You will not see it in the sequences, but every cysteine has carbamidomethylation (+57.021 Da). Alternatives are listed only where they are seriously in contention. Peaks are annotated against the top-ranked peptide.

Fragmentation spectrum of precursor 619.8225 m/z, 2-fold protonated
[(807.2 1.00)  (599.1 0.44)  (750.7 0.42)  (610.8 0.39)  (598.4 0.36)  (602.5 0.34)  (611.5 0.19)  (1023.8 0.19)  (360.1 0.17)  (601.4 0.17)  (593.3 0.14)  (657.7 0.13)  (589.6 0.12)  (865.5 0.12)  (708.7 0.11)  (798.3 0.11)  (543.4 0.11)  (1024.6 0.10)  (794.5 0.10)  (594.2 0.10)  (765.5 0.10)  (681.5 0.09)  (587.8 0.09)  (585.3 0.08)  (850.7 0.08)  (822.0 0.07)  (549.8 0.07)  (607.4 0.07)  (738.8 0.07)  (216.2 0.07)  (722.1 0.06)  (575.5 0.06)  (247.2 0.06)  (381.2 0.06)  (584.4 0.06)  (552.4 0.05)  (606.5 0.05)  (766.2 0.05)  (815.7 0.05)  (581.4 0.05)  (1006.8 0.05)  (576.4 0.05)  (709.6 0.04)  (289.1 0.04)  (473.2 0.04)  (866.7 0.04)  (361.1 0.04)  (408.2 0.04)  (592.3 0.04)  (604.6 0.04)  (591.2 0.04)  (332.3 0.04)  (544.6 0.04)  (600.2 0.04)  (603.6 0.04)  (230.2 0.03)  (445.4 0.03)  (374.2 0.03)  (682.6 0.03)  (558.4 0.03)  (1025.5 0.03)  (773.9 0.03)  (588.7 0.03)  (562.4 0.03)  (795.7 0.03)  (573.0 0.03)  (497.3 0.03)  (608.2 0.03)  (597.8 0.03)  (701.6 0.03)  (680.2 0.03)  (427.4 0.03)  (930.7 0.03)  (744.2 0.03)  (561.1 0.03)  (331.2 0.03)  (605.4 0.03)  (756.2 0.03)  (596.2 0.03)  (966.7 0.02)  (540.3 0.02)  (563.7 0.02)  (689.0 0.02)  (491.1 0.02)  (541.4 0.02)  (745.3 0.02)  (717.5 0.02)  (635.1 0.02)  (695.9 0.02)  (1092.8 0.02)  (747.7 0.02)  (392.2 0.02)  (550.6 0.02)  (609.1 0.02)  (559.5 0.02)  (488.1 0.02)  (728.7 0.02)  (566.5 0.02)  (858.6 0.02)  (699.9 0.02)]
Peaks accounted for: y3 +YAK at 381.2 | y4 +K(+43.01) at 552.4 | y5 +E at 681.5 | y6 +L at 794.5 | y7 +A at 865.5 | y9 +GT at 1023.8 | b2 +SQ at 216.2 | b4 +GT at 374.2 | b5 +A at 445.4 | b6 +L at 558.4 | b8 +EK(+43.01) at 858.6 | precursor-H2O++ at 610.8 | y5 M+1 at 682.6 | y7 M+1 at 866.7 | y9 M+1 at 1024.6
Interpretation: SQGTALEK(+43.01)YAK (low); or SQGTALEKYAK(+43.01) (very low)
The fragments leave the site open.
Protein: Malate dehydrogenase, cytoplasmic (Mdh1, P14152); Location: 111-121; Species: Mus musculus; Precursor neutral mass: 1237.630 Da

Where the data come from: The sample was obtained from Mus musculus. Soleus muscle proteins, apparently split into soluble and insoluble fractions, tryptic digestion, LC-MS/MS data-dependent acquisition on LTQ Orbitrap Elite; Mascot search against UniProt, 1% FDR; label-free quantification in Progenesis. Recorded for this sample: strain: C57BL/6J; material: soleus muscle; treatment: hypergravity. Digested with trypsin. Mass spectrometer used: LTQ Orbitrap Elite. Fragment masses are of low resolution, good to about 0.5 m/z.